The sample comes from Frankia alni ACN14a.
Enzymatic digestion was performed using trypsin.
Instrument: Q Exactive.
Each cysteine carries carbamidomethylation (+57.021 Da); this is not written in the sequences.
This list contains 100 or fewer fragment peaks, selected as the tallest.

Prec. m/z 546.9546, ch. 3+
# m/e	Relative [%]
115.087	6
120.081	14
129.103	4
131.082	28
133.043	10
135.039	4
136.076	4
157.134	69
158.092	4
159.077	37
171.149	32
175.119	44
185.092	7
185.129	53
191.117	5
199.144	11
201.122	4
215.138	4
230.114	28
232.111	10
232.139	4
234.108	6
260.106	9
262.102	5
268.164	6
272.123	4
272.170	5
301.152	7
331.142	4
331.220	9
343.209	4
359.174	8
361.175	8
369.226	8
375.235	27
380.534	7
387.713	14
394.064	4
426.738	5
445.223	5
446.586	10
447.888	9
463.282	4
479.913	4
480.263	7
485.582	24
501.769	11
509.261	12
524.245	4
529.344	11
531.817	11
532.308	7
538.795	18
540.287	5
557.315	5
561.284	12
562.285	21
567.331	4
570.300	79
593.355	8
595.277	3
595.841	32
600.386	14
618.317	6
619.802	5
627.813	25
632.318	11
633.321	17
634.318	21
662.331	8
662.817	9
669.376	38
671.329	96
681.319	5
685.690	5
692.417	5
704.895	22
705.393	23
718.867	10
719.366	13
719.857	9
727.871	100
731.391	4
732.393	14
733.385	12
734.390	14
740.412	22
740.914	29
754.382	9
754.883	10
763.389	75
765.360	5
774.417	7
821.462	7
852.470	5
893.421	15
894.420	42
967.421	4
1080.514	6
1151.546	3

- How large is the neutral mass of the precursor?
  Computed: 1637.842 Da. Method: (m/z − 1.00728) × 3.

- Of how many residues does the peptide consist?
  Its length is 14 residues.

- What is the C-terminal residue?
  Residue: arginine (R).

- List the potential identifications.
  LALSDHLDRQDVTR
Probability correct: 99%

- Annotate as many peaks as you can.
  727.871 y12(2+); 671.329 y11(2+); 570.300 y9(2+); 763.389 y13(2+); 157.134 a2; 185.129 b2; 175.119 y1; 375.235 y3; 627.813 y10(2+); 485.582 y12(3+); 387.713 y6(2+); 719.366 y12-18(2+)+i; 509.261 y13(3+); 501.769 y8(2+); 754.883 y13-17(2+); 718.867 y12-18(2+); 662.817 y11-17(2+); 447.888 y11(3+); 754.382 y13-18(2+); 301.152 y5-17(2+); 774.417 y6; 618.317 y5; 445.223 y7(2+); 158.092 y1-17; 201.122 int(LS)